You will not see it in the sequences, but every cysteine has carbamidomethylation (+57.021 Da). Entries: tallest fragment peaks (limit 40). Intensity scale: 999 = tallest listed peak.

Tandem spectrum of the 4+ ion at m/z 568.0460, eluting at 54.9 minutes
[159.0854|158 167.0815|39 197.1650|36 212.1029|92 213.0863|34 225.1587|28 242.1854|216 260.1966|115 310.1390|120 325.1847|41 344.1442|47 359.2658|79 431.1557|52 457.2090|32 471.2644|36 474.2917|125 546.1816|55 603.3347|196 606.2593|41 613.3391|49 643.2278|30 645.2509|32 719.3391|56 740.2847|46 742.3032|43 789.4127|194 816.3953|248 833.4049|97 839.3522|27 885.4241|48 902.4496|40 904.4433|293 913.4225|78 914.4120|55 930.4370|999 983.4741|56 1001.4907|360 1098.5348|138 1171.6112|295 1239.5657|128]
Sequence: LKPNLGRYDNPPDWEDVIK (99%)
Error: +0.4 ppm | Matched intensity: 54% | Bonds covered: 9 of 18 | Protein: ABC transporter domain-containing protein (SMACR_02792, A0A8S8ZVH1) | Location: 29-47 | Neutral mass: 2268.155 Da | Stretches of unproven order: L1-K2, P3-N10, I18-K19
Peaks accounted for: {"y(2)": 260.1966, "y(3)": 359.2658, "y(4)": 474.2917, "y(5)": 603.3347, "y(6)": 789.4127, "y(7)": 904.4433, "y(8)": 1001.4907, "y(9)": 1098.5348, "b(2)": 242.1854, "b(10)": 1171.6112, "y(8)-H2O": 983.4741, "b(2)-NH3": 225.1587, "internal-PN": 212.1029, "internal-PD": 213.0863, "internal-PPD": 310.1390, "internal-PNL": 325.1847, "internal-EDV": 344.1442, "internal-DWE": 431.1557, "internal-DWED": 546.1816, "internal-PPDWED": 740.2847, "internal-PDWEDV": 742.3032}

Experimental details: The material is from Sordaria macrospora. Protease for the digest: trypsin.